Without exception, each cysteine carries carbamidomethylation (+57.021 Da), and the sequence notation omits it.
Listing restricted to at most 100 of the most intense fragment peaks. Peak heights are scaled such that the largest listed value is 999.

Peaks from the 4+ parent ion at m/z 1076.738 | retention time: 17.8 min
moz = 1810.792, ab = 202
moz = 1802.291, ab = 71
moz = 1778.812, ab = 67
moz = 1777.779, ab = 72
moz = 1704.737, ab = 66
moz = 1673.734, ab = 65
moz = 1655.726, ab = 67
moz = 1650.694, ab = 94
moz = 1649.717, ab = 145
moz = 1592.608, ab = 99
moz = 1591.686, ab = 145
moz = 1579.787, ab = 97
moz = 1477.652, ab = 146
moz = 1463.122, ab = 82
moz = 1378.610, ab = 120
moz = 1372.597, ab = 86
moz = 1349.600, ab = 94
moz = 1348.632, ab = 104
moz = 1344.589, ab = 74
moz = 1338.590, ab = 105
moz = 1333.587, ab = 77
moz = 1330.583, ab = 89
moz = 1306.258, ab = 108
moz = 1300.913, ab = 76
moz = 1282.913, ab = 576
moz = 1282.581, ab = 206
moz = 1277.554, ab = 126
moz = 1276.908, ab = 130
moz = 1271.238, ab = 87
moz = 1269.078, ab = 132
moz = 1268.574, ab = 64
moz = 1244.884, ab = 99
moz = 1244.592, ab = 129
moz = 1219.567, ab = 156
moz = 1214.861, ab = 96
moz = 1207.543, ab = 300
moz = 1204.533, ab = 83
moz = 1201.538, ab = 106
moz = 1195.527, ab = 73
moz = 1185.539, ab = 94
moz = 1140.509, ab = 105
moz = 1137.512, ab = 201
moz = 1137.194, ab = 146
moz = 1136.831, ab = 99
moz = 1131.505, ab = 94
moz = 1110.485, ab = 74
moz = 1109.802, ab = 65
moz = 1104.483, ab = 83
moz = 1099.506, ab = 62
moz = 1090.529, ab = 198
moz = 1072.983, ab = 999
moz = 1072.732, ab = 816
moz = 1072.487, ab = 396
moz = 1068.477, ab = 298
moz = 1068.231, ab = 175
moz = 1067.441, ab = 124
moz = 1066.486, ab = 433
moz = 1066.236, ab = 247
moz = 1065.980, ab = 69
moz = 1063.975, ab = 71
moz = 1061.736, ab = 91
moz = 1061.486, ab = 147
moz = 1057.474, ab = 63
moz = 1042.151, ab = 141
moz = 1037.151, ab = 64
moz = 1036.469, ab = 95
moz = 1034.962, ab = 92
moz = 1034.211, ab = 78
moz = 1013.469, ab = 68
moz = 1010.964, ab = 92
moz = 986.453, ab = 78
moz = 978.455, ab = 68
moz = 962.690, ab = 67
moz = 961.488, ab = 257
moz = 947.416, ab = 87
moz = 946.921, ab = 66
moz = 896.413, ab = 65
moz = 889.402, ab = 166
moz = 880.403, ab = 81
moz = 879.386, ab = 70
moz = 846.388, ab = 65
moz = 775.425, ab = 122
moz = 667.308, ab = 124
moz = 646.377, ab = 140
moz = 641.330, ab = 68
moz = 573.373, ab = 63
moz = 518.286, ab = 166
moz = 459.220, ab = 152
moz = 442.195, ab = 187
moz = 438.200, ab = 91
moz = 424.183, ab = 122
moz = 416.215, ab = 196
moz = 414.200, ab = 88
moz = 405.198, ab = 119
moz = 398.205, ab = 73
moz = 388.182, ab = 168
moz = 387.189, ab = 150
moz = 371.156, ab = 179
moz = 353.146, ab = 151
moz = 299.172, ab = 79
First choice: (carb)-KTDAPQPDVKEEEEEKEEEKDKGDEEEEGEEKLEEK (99%)
Molecular formula: C176H279N45O80
Calculated mass: 4302.9147 Da
Source protein: Calnexin (CANX, P27824)
Position in protein: 516-551
Residues the ladder does not order: K1-T2, P5-Q6, P7-D8, V9-E15, G23-D24, G29-E30, E34-K36
Fragment matches: y3 405.198, y4 518.286, y5 646.377, y6 775.425, y8 961.488, y9 1090.529, y10 1219.567, y11 1348.632, y12 1477.652, y14 1649.717, y15 1777.779, y15++ 889.402, y16++ 946.921, y17++ 1010.964, y20++ 1204.533, y21++ 1268.574, y28++ 1704.737, y28+++ 1136.831, y30++ 1810.792, y30+++ 1207.543, y32+++ 1282.581, y33+++ 1306.258, y34+++ 1344.589, b3 388.182, b4 459.220, b8 896.413, b17++ 1013.469, y3-H2O 387.189, y10-H2O 1201.538, y11-H2O 1330.583, y15-H2O++ 880.403, y18-H2O++ 1066.486, y19-NH3++ 1131.505, y20-H2O++ 1195.527, y30-NH3++ 1802.291, b3-NH3 371.156, b4-NH3 442.195, b6-NH3 667.308, b8-NH3 879.386, b9-NH3 978.455, p-NH3++++ 1072.487, int. PQPD 438.200, y16++ M+1 947.416, p-NH3++++ M+1 1072.732, p-NH3++++ M+2 1072.983, y21++ M+1 1269.078, y32+++ M+1 1282.913

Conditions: The sample material stems from Homo sapiens. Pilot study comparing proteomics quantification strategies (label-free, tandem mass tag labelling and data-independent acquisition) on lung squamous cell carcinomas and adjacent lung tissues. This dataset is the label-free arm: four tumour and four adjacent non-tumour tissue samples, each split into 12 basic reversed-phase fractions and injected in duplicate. Sample details: material: lung tissue; clinical group: adjacent non-tumor lung; method: label-free LC-MS/MS, Q Exactive, basic reversed-phase fractionation; fraction: bRPLC fraction 05. Proteolysis: trypsin. Precursors were fragmented using HCD.